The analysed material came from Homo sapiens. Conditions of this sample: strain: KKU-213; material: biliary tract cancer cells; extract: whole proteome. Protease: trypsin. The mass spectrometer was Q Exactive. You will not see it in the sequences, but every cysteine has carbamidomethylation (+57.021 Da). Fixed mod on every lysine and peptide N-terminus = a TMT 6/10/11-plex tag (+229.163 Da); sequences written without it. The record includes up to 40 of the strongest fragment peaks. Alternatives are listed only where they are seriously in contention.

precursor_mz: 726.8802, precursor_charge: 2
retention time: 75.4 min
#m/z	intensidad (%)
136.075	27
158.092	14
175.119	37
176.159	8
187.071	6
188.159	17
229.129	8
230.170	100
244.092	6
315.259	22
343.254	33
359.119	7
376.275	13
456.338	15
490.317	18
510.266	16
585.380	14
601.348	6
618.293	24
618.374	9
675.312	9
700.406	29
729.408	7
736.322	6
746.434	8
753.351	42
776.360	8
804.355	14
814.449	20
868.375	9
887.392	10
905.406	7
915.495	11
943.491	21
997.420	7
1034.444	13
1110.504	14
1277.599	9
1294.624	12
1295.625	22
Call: LIEDNEYTAR (near certain, 99%)
Molecular formula: C60[13C]4H102N15[15N]O22; Monoisotopic mass: 1451.7459 Da; Precursor mass error: -0.0 ppm; Share of listed intensity explained: 68%; Backbone bonds with an ion: 7 of 9; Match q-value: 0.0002; Residues whose order the peaks leave open: Y7-A9
Labelled peaks: imm Y (136.075); y1-17 (158.092); y1 (175.119); y2-17 (229.129); whole tag (230.170); internal-NE (244.092); a1 (315.259); b1 (343.254); internal-EDN (359.119); b2 (456.338); y4 (510.266); b3 (585.380); b4 (700.406); y6-17 (736.322); y6 (753.351); b5 (814.449); y7 (868.375); a6 (915.495); b6 (943.491); y8 (997.420); y9 (1110.504)
Likely interfering peptide: DGTDGETEVGEIQQNK (3+), giving y1 (376.275); y2 (490.317); b4 (618.293); y3 (618.374); b5 (675.312); y4 (746.434); b6 (804.355); b7 (905.406); b8 (1034.444)